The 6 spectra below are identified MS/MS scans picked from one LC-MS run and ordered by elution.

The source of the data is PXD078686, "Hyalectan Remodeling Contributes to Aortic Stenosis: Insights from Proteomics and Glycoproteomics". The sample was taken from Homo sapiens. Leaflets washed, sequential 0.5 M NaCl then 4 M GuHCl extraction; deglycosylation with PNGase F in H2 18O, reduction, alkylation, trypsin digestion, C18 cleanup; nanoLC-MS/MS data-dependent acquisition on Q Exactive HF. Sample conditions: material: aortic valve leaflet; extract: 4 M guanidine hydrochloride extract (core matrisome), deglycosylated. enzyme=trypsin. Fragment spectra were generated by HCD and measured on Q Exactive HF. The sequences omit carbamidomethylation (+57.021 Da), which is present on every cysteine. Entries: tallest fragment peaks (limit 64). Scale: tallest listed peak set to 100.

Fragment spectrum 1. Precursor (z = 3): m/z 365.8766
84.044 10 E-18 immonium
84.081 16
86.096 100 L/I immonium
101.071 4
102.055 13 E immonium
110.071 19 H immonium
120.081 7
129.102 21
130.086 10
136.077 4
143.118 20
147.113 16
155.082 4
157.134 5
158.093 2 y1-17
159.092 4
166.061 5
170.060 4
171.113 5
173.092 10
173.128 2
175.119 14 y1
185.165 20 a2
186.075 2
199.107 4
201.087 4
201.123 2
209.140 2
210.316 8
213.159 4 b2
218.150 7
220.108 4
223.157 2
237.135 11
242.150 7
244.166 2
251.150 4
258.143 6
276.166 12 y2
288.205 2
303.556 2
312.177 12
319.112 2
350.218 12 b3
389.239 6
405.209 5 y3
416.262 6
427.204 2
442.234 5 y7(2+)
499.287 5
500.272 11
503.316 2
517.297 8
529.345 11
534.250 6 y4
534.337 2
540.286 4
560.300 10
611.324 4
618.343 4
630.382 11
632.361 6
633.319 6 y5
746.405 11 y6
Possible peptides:
  IVHLVEETR | 0.99
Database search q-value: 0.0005

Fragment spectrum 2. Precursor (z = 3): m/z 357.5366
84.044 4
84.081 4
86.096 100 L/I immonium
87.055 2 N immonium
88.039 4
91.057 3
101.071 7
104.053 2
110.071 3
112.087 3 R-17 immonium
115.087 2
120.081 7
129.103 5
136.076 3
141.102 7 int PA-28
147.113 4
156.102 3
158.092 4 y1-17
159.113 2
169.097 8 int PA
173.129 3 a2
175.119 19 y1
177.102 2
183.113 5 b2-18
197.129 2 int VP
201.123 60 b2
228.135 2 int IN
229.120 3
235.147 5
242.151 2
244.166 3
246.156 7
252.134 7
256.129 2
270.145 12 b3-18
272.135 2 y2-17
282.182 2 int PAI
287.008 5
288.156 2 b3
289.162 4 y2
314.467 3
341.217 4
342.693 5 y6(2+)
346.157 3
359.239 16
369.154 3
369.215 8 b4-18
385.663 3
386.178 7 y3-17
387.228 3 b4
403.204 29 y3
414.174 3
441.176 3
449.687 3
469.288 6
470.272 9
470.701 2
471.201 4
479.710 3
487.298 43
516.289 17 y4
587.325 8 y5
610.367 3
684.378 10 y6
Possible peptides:
  ISSVPAINNR | 0.99
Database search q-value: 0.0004

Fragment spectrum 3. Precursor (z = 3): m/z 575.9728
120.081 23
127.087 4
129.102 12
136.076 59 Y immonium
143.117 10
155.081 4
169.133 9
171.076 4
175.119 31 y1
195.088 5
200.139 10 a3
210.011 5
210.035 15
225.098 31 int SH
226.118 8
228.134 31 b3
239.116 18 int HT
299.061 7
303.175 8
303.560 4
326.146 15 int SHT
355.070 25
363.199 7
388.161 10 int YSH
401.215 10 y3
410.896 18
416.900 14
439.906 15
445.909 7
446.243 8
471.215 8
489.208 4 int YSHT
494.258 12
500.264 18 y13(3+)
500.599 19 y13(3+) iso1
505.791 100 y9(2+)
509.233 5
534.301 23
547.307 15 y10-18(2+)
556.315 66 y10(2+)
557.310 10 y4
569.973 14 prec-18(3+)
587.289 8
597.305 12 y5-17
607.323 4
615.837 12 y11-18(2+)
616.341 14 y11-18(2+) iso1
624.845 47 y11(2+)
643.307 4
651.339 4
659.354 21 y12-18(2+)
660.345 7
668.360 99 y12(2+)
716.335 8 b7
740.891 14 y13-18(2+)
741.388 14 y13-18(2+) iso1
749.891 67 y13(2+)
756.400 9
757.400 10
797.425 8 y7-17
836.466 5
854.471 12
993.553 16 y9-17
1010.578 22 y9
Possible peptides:
  GGIYSHTPVSLGRPER | 0.99
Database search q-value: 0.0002

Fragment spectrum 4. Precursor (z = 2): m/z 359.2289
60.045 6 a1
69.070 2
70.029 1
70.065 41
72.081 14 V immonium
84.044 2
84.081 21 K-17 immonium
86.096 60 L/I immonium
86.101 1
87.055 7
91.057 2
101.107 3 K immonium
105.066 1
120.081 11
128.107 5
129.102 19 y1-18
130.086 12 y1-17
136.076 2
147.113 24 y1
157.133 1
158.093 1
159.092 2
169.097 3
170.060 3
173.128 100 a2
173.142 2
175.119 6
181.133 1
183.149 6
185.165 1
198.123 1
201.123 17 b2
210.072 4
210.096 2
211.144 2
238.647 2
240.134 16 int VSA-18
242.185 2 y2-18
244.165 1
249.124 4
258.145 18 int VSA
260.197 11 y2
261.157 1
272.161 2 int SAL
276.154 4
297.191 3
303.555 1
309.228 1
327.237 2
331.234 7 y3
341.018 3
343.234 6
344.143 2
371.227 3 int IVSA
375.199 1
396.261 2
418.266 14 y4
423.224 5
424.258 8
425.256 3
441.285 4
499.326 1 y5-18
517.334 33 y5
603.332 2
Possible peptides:
  SIVSALK | 0.98
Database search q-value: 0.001

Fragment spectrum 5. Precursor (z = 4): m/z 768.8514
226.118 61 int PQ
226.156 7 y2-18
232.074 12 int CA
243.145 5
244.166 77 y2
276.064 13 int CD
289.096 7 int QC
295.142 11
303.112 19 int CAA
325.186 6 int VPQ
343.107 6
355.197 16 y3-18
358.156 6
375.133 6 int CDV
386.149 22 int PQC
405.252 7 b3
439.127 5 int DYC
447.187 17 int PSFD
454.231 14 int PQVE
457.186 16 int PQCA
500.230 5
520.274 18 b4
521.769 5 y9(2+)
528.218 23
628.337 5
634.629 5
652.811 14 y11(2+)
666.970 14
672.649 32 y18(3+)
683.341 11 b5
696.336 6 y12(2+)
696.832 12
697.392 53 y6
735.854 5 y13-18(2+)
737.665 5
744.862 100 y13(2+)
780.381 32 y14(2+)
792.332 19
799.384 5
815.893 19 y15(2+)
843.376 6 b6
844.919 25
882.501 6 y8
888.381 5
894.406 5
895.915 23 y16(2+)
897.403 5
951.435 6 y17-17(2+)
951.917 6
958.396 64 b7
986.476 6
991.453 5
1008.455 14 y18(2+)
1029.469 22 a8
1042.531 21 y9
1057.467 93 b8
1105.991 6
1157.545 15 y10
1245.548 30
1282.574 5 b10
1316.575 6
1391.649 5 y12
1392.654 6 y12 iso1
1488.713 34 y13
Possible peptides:
  KLYDYCDVPQCAAPSFDCGKPQVEPK | 0.99
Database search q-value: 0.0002

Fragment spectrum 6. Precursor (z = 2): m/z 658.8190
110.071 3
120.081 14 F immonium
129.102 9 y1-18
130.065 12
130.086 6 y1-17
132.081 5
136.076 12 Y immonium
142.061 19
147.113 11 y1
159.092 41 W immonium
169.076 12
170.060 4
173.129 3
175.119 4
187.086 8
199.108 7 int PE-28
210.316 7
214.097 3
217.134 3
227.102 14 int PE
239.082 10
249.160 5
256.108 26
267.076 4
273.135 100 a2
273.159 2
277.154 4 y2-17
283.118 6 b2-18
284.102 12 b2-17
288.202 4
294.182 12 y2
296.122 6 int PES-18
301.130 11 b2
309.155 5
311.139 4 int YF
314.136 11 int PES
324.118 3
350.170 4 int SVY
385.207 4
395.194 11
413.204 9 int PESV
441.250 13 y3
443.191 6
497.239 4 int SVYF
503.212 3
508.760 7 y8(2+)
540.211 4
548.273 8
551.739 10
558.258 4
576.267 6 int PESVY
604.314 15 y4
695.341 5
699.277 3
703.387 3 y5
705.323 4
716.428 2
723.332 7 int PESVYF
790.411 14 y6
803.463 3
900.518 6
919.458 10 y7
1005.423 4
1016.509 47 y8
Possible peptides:
  NWPESVYFFK | 0.99
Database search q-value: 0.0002